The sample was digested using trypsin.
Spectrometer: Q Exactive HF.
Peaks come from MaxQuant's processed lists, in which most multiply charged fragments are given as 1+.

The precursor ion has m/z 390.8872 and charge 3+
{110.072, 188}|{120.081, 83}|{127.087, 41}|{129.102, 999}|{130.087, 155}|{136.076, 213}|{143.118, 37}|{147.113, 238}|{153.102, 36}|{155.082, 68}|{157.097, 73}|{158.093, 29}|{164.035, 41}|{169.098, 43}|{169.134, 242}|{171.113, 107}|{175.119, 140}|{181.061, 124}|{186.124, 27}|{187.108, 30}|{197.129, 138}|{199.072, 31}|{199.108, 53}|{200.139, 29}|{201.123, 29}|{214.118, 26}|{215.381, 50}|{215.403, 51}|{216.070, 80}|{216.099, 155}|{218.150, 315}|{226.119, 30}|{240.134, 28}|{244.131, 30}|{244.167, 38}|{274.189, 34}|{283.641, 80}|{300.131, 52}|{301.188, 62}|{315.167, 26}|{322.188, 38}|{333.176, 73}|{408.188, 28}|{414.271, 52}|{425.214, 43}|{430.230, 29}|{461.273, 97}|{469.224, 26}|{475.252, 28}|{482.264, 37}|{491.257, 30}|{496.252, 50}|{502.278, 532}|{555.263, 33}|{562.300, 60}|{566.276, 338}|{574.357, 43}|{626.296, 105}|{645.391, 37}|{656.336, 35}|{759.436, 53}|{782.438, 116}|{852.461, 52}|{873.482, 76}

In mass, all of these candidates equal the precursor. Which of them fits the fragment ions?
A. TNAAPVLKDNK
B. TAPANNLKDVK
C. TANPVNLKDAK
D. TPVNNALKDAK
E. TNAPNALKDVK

Answer: D

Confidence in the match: 99%
Peak annotations:
m/z 129.102: y1-H2O
m/z 130.087: y1-NH3
m/z 147.113: y1
m/z 171.113: a2
m/z 199.108: b2
m/z 200.139: y2-H2O
m/z 201.123: y2-NH3
m/z 218.150: y2
m/z 300.131: internal-NNA
m/z 315.167: y3-H2O
m/z 333.176: y3
m/z 425.214: internal-PVNN
m/z 461.273: y4
m/z 496.252: internal-PVNNA
m/z 574.357: y5
m/z 645.391: y6
m/z 759.436: y7
m/z 873.482: y8